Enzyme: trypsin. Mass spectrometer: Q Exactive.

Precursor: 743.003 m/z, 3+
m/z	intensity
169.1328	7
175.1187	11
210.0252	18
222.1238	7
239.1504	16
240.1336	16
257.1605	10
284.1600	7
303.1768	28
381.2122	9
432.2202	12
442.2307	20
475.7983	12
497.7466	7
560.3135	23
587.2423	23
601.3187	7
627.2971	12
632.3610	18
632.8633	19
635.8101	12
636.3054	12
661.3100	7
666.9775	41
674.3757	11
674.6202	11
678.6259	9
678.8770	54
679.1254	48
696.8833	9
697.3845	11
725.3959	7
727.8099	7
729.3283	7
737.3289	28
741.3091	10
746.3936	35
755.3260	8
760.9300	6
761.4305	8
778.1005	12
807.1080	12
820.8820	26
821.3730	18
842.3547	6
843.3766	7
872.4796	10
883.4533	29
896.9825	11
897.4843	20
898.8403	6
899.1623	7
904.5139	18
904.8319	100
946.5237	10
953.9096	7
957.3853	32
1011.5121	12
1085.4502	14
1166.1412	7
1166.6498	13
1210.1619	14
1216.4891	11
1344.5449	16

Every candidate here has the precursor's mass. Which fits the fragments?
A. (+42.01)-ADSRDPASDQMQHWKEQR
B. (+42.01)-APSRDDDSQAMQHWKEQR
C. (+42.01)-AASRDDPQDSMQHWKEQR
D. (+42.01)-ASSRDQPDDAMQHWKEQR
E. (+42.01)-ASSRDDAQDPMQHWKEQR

Choice A, (+42.01)-ADSRDPASDQMQHWKEQR.

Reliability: very strong
Identified fragments:
y1: 175.1187
y2: 303.1768
y3: 432.2202
y4: 560.3135
y5: 746.3936
y6: 883.4533
y6++: 442.2307
y7: 1011.5121
y9++: 635.8101
y13++: 820.8820
y16+++: 666.9775
b5: 587.2423
b7: 755.3260
b8: 842.3547
b9: 957.3853
b10: 1085.4502
b11: 1216.4891
b12: 1344.5449
b13++: 741.3091
y7-NH3++: 497.7466
y9-NH3++: 627.2971
b16-H2O++: 953.9096
prec-NH3+++: 737.3289